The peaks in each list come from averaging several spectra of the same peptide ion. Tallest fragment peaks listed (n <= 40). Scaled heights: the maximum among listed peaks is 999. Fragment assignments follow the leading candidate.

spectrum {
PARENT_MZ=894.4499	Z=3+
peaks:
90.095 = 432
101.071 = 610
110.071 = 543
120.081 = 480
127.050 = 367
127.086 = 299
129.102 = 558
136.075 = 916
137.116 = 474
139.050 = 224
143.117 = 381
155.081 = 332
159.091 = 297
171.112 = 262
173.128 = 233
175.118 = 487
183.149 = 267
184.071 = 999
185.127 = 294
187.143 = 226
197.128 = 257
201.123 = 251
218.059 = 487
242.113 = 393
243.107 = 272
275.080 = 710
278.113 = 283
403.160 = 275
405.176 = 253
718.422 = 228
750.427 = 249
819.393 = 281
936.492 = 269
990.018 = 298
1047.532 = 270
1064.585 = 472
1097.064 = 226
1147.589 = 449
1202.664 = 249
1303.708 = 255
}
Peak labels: 101.071 [immonium Q]; 136.075 [immonium Y]; 159.091 [immonium W]; 175.118 [y1]; 218.059 [b2]; 275.080 [b3]; 750.427 [y5]; 936.492 [y7]; 990.018 [y16^2+]; 1047.532 [y17^2+]; 1064.585 [y8]; 1097.064 [y18^2+]; 1147.589 [y19^2+]
Interpretation: GC[+57.0215]GITVDQAERLTTDKGEWLLYR - 90%
Modified residues: carbamidomethylation on C2 | Molecular formula: C116H185N33O38S | Bonds covered: 10 of 22 | Protein's organism: Escherichia coli

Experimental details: The sample was obtained from Escherichia coli. Method used for fragmentation: HCD.